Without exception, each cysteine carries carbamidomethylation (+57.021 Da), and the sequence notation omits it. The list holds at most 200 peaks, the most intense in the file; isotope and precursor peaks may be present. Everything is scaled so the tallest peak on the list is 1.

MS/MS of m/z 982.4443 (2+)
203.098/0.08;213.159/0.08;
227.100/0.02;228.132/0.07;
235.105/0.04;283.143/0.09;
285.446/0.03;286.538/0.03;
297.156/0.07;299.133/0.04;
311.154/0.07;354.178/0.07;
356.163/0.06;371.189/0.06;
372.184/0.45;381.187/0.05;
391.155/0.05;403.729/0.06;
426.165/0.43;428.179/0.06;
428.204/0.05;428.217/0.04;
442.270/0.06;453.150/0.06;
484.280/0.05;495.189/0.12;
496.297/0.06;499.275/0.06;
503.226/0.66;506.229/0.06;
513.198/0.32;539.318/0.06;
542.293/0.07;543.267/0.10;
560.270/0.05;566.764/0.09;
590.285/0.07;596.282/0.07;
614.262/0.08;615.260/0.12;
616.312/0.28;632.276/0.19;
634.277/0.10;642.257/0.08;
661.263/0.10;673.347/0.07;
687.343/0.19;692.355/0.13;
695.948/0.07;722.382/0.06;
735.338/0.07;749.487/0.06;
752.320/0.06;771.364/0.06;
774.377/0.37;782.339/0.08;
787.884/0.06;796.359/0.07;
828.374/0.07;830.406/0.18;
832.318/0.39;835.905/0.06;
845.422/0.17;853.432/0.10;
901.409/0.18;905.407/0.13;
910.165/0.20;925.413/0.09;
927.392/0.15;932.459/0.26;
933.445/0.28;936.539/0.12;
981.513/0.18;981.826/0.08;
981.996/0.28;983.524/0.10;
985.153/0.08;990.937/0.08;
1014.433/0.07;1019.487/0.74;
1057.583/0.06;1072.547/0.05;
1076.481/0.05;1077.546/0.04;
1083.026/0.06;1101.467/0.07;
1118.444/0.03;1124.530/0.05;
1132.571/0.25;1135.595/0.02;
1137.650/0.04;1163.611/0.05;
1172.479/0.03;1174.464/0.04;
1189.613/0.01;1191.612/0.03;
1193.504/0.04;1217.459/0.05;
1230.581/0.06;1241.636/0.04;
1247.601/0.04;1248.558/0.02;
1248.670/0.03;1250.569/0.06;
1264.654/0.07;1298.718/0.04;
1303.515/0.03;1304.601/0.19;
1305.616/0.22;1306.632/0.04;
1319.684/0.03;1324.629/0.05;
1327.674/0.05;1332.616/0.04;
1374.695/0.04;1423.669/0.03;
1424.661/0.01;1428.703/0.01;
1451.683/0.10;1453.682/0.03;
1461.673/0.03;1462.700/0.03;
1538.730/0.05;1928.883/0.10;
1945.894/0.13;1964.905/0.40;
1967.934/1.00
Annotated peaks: a2 283.14, y3-18 297.16, y4-18 354.18, y4 372.18, b3 426.17, b4-18 495.19, y5 503.23, b4 513.20, y6 616.31, b5-18 642.26, y7 687.34, y8 774.38, b7 832.32, y9 845.42, b8-18 927.39, y10 932.46, b9-18 1014.43, y11 1019.49, b10-18 1101.47, y12 1132.57, b11-18 1172.48, y13-17 1230.58, y13 1247.60, y14 1304.60, y15 1451.68, b14 1461.67, y16 1538.73
Assignment: YFDSFGDLSSASAIMGN[-17.0265]AK (confidence 0.70)

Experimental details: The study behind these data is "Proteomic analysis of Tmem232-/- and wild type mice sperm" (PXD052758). This sample is of Mus musculus origin. Experimental condition: material: sperm from caudal epididymis; time: 8 weeks old; multiplexed genotypes: Tmem232 knockout and wild type. Peptides were produced with trypsin as the protease. Acquired on timsTOF Pro. Fragment peaks have been charge-reduced to 1+ wherever their charge could be determined.